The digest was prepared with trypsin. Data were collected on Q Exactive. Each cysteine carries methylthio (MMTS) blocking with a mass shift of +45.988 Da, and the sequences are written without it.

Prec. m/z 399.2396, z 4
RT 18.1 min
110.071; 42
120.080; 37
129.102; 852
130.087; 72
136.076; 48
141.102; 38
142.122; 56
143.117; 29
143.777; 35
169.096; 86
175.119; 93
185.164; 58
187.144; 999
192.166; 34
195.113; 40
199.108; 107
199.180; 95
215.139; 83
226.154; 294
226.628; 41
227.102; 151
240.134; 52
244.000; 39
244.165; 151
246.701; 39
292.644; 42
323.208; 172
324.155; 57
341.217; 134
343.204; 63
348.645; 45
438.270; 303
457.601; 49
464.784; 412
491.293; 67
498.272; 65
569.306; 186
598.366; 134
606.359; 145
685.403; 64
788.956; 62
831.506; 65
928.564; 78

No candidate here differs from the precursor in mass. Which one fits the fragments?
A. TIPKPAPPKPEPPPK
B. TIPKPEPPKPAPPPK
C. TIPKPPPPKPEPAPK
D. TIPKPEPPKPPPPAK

B; TIPKPEPPKPAPPPK.

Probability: 99%
Marked peaks: y1-18 129.102 | y1-17 130.087 | internal-PA-28 141.102 | internal-PA 169.096 | a2 187.144 | internal-PP 195.113 | internal-PE-28 199.108 | b2 215.139 | y2-18 226.154 | internal-PE 227.102 | y2 244.165 | y3-18 323.208 | internal-PEP 324.155 | y3 341.217 | y4 438.270 | y9^2 464.784 | internal-PPKPA 491.293 | y6 606.359 | y8 831.506 | y9 928.564